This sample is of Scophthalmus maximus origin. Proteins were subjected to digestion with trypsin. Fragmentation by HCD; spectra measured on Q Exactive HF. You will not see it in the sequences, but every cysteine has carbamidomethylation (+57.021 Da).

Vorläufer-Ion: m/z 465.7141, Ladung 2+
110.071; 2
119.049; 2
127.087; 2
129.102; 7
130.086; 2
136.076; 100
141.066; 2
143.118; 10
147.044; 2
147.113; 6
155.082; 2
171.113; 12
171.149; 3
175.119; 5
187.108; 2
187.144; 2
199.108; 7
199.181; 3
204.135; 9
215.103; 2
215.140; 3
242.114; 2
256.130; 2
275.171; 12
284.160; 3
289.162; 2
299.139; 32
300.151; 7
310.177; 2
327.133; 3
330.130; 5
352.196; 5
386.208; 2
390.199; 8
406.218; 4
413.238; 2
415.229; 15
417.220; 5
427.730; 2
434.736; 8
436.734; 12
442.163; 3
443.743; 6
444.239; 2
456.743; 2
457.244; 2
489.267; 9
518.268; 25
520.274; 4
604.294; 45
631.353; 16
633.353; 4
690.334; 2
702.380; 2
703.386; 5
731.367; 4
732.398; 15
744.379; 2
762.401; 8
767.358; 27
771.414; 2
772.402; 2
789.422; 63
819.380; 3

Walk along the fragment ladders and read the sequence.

Converting the precursor at m/z 465.7141 (2+) to neutral mass gives 929.414 Da.

y ions read from the C-terminal end; the starting point is water plus a proton (19.018):
y1 147.113: +128.095 = K
y2 204.135: +57.022 = G
y3 275.171: +71.036 = A
y4 390.199: +115.028 = D
y5 489.267: +99.068 = V
y6 604.294: +115.027 = D
y7 767.358: +163.064 = Y
Delta (MH+ - last y): 163.06 = Y

b fragments, read from the N-terminus, starting with one proton (1.007):
b2 327.133: +326.126 = maybe Y + Y
b3 442.163: +115.030 = D

The match is YYDVDAGK (calculated mass 929.413 Da).

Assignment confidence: secure
Ion assignments: 147.113 y1, 204.135 y2, 275.171 y3, 390.199 y4, 489.267 y5, 604.294 y6, 767.358 y7, 327.133 b2, 442.163 b3, 129.102 y1-H2O, 130.086 y1-NH3, 187.108 y2-NH3, 299.139 a2, 215.103 internal DV, 330.130 internal DVD, 136.076 Y immonium